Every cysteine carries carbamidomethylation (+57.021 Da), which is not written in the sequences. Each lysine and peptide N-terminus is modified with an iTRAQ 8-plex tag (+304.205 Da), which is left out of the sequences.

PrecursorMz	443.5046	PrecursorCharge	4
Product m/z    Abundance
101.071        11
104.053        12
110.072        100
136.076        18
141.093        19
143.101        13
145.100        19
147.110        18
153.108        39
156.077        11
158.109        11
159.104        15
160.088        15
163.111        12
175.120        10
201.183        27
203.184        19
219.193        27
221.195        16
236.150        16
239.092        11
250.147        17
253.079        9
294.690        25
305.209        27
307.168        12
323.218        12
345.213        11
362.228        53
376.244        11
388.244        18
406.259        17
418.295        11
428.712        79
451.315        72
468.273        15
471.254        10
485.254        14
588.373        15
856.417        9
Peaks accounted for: 110.07 Imm-H | 428.71 b7(2+) | 451.32 y1 | 362.23 b1 | 305.21 whole tag | 294.69 y2(2+) | 250.15 b2(2+) | 588.37 y2 | 485.25 b8(2+) | 307.17 b4(2+) | 345.21 y3(2+) | 856.42 b7
What it could be: {"GHGGAGDILTHK": "99%"}
Modified residues: only the fixed ones; Chemical formula: C63[13C]14H127N23[15N]2O22; Calculated monoisotopic mass: 1769.9998 Da; Share of listed intensity explained: 50%; Bonds covered: 8 of 11; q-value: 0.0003; Order taken from the database: A5-D7

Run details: Organism of origin: Penaeus vannamei. Conditions of this sample: material: hepatopancreas; treatment: white spot syndrome virus infection; time: 12 h post infection. Protease for the digest: trypsin. Mass spectrometer used: Q Exactive HF.